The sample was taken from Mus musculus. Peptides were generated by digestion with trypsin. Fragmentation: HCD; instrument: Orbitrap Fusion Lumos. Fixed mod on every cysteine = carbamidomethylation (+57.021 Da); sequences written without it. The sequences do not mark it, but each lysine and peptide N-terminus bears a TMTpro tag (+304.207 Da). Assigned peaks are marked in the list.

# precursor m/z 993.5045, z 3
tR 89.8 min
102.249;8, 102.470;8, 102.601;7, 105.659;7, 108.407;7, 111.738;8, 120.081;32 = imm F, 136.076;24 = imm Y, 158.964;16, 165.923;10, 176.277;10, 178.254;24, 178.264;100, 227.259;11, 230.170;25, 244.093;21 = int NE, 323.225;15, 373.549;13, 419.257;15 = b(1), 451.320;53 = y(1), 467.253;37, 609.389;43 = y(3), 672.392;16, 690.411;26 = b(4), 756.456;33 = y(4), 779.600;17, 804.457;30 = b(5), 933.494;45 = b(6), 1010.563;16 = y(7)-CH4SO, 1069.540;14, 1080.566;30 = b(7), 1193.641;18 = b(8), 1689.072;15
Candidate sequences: {"NISANEFLEFGSYQGNM[+15.9949]FGTK": 0.90}
Mods: oxidation on M17 | Monoisotopic mass: 2977.4777 Da | Precursor error: +4.7 ppm | Bond coverage: 9 of 20 | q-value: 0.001 | Source protein: 55 kDa erythrocyte membrane protein (Mpp1, P70290) | Residues: 342-362 | Measured neutral mass: 2977.492 Da